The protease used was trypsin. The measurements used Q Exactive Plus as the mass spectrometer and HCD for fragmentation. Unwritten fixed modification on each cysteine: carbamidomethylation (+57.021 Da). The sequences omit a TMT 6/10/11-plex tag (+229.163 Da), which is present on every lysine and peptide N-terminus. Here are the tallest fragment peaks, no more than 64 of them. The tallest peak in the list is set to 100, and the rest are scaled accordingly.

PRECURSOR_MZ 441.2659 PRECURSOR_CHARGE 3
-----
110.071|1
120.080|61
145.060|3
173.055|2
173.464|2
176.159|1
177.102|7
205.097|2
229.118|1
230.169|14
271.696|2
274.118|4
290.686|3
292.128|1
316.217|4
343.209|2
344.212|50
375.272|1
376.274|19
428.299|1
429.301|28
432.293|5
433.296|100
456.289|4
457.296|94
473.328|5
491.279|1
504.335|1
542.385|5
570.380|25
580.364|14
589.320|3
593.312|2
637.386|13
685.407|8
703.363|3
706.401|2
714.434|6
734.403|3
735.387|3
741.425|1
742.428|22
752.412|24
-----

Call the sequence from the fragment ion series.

The precursor sits at m/z 441.2659 with charge 3+, so the neutral mass is 1320.776 Da.

y-ion ladder, read starting at the C-terminus, from H2O plus a proton (19.018):
y1 376.274: +357.256 = K(+229.16)
y2 433.296: +57.022 = G
y3 580.364: +147.068 = F
y4 637.386: +57.022 = G
y5 752.412: +115.026 = maybe D
Mass difference, last y ion to MH+: 569.37 = a stretch of undetermined residues

b-ion ladder, read starting at the N-terminus, from a single proton (1.007):
b1 344.212: +343.205 = N with the terminal +229.16
b2 457.296: +113.084 = L/I
b3 570.380: +113.084 = L/I
b4 685.407: +115.027 = maybe D
b5 742.428: +57.021 = G
Mass difference, last b ion to MH+ minus H2O: 561.34 = a stretch of undetermined residues

Together the steps give NLL<gap 115.027>GFGK, with each open stretch written as its mass. Any L could be I.

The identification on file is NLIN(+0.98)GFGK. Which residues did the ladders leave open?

- N(+0.98): calculated 115.027, observed 115.027
Its calculated mass is 1320.781 Da, and the precursor gives 1320.776.

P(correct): 99%
Fragment ions: Imm-F = 120.080; internal-N(+0.98)G-CO = 145.060; internal-N(+0.98)G = 173.055; internal-GF-CO = 177.102; internal-GF = 205.097; internal-IN(+0.98) = 229.118; whole tag = 230.169; y3++ = 290.686; a1 = 316.217; b1 = 344.212; y1 = 376.274; a2 = 429.301; y2 = 433.296; b2 = 457.296; a3 = 542.385; b3 = 570.380; y3 = 580.364; y4 = 637.386; b4 = 685.407; a5 = 714.434; y5-NH3 = 735.387; b5 = 742.428; y5 = 752.412